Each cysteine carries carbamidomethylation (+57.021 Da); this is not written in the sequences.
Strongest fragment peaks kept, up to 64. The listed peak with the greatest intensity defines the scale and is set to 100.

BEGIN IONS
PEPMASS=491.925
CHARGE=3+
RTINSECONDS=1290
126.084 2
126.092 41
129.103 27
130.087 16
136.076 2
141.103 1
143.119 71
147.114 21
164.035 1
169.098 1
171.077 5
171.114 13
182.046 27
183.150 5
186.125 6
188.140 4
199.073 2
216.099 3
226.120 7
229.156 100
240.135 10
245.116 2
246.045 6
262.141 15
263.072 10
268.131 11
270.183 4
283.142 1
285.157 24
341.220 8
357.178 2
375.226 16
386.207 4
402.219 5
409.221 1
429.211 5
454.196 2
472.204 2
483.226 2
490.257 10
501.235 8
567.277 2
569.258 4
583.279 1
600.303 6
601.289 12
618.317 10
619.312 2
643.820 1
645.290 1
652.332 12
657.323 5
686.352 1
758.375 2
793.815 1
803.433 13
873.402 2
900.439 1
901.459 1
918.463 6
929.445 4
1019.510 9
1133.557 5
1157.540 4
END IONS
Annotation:
129.103: y1-18
147.114: y1
375.226: y3
130.087: y1-17
262.141: y2
171.114: b3^2
803.433: y7
601.289: y5-17
618.317: y5
490.257: y4
1019.510: y9
341.220: b3
918.463: y8
600.303: y5-18
402.219: y7^2
429.211: int(DGKQ)
1133.557: y10
567.277: y10^2
245.116: y2-17
357.178: int(QDL)
472.204: int(QDLD)
900.439: y8-18
Sequence: (ac)-AVKNTDGKQDLDK
Assignment confidence: low, 50%
Next best: AVK(ac)NTDGKQDLDK (low, 50%)
The doubt is over which residue is modified.
Protein match: Sciellin (SCEL, O95171); Position in protein: 478-490; Protein's organism: Homo sapiens; Precursor neutral mass: 1472.753 Da

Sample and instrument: The sample was sourced from Homo sapiens. Proteins were digested with trypsin. The experiment used HCD for fragmentation.